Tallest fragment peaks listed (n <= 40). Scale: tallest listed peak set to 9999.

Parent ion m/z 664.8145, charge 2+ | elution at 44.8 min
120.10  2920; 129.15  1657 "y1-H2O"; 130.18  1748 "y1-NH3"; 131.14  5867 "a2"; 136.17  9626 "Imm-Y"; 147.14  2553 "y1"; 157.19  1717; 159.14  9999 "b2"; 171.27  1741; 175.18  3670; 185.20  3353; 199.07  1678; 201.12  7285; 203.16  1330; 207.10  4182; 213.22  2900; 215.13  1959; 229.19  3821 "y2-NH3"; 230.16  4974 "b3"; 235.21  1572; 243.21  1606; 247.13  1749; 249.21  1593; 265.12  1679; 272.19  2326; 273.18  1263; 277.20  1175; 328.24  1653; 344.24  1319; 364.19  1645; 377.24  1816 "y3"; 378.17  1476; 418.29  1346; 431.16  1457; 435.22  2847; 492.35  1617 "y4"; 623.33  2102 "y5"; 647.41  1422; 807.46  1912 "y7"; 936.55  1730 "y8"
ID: SAAYEALMDMVK
Confidence in the match: high, 99%
Not ruled out: none
Modified residues: none; Molecular formula: C57H93N13O19S2; Theoretical neutral mass: 1327.6152 Da; Error: -0.6 ppm; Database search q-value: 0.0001; Source protein: Importin subunit beta-1 isoform X1 (LOC410447, A0A7M7GQZ3); Observed mass: 1327.614 Da; Order taken from the database: S1-A2, A6-L7, M10-V11

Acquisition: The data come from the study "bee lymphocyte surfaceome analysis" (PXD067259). This one is from Apis mellifera. Experimental condition: material: hemocytes; extract: cell-surface tryptic shaving peptides. Proteins were cut into peptides with trypsin. Setup: Orbitrap Exploris 240, HCD. Fragment tolerance: 0.5 m/z.